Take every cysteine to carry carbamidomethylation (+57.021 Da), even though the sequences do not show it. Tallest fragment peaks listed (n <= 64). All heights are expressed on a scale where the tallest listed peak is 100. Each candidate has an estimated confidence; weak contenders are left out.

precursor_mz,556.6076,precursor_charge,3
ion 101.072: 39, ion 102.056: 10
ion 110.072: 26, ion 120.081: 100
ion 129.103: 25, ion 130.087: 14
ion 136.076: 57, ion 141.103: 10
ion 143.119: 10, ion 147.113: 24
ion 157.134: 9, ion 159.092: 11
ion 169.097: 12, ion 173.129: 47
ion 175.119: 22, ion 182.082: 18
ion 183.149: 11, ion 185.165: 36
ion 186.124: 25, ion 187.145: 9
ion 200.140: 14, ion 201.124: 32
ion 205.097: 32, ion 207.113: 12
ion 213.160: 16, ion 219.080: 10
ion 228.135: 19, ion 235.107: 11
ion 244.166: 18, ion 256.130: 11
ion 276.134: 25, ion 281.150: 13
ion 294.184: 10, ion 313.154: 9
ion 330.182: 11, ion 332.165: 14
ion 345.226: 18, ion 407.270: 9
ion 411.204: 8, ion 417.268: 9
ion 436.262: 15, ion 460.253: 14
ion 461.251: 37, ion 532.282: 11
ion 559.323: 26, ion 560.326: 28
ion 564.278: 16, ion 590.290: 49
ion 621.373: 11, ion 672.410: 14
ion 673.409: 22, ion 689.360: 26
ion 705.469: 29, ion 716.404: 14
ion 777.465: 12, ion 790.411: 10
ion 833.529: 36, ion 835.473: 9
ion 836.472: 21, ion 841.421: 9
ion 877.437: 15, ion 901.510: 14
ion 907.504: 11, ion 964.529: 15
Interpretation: TVAM(ox)LMQSTVESAQR (prob. 0.80) / TVAMLM(ox)QSTVESAQR (prob. 0.15)
The fragments leave the site open.
Peak labels (top candidate): 590.29 -> y5, 173.13 -> a2, 101.07 -> immonium Q, 461.25 -> y4, 201.12 -> b2, 689.36 -> y6, 175.12 -> y1, 244.17 -> a3, 877.44 -> y8, 332.17 -> int. AM(ox)L, 532.28 -> b5, 790.41 -> y7, 102.06 -> immonium E

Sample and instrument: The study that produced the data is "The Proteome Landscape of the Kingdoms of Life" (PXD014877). Conditions of this sample: organism: Gallus gallus; fraction: high-pH fraction 7. The proteins were cleaved with trypsin. Instrument: Q Exactive; fragmentation: HCD.